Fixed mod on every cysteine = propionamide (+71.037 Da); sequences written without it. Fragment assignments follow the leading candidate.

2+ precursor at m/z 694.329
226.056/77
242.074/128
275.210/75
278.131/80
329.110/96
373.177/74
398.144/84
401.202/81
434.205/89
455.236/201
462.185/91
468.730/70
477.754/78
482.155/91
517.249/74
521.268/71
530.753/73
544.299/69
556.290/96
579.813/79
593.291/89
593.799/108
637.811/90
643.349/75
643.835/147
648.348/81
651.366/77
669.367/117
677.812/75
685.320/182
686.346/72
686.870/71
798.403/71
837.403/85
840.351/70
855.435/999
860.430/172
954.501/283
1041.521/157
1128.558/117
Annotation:
ion	m/z
y4	455.236
y5 +T	556.290
y6 +I	669.367
y7 +E	798.403
y8 +G	855.435
y9 +V	954.501
y9++	477.754
y10 +S	1041.521
y10++	521.268
y11 +S	1128.558
y12++ +G	593.291
y6-H2O	651.366
b3-H2O	242.074
b4-H2O	329.110
precursor-H2O++	685.320
internal GEIT	401.202
Assignment: DSGSSVGEITGHNK, 99%
Mods: none | Molecular formula: C55H90N18O24 | Cleavages seen: 9 of 13 | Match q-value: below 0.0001 | Measured neutral mass: 1386.643 Da | Termini: one end was not made by the enzyme | Residues the ladder does not order: D1-S2, G11-K14

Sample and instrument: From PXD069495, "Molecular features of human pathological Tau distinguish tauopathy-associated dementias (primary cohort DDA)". The biological material was derived from Homo sapiens. Experimental condition: material: cerebral cortex; clinical group: chronic traumatic encephalopathy; extract: sarkosyl-insoluble fraction. Protease for the digest: trypsin. Data acquired on timsTOF Pro.